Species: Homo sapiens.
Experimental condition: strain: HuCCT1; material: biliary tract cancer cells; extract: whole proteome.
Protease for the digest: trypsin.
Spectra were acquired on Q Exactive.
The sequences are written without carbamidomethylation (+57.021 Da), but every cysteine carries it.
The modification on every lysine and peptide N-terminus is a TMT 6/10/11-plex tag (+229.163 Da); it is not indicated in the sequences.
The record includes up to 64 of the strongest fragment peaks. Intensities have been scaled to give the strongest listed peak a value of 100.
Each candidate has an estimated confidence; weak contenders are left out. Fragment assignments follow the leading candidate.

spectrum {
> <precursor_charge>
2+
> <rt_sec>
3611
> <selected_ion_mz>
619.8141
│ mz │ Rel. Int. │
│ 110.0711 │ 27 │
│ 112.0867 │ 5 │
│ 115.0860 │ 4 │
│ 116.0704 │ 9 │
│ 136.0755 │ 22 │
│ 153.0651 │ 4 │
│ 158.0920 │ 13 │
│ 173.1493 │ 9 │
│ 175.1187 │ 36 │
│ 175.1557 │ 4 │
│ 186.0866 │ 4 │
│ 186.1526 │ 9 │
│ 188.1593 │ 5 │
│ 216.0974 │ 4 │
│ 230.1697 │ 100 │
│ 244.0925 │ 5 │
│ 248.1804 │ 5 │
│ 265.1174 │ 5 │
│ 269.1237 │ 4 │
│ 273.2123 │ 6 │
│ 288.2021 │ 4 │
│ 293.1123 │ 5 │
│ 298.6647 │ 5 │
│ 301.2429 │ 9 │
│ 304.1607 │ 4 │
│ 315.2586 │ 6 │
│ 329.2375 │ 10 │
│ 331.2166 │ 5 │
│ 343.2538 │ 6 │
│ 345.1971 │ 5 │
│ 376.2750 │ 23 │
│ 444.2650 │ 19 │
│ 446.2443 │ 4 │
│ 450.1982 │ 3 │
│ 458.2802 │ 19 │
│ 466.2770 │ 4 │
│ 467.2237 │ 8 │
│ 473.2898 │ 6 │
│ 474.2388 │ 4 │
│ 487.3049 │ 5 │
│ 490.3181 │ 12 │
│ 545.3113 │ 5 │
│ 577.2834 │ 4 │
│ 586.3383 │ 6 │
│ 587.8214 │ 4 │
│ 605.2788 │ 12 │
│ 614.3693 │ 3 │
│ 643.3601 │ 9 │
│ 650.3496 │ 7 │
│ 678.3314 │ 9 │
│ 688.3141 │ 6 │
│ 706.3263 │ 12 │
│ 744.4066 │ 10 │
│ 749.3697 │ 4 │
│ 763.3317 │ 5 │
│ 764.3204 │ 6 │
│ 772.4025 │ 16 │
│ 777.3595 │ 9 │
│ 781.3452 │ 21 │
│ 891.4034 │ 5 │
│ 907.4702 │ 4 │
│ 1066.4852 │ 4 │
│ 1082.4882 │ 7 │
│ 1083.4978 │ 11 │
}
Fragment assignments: 112.0867: immonium R-NH3, 136.0755: immonium Y, 158.0920: y1-NH3, 175.1187: y1, 230.1697: whole tag, 304.1607: y2, 315.2586: a1, 343.2538: b1, 450.1982: y3-NH3, 458.2802: b2, 467.2237: y3, 586.3383: b3, 643.3601: b4, 744.4066: a5, 763.3317: y6-H2O, 764.3204: y6-NH3, 772.4025: b5, 781.3452: y6
First choice: LDQGEYER (confidence 0.99)
Calculated monoisotopic mass: 1237.6142 Da; Error: -0.4 ppm; Intensity explained: 47%; Bond coverage: 7 of 7; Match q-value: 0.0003; Protein match: Ankyrin repeat and IBR domain-containing protein 1 (ANKIB1, Q9P2G1); Position in protein: 128-135; Order taken from the database: none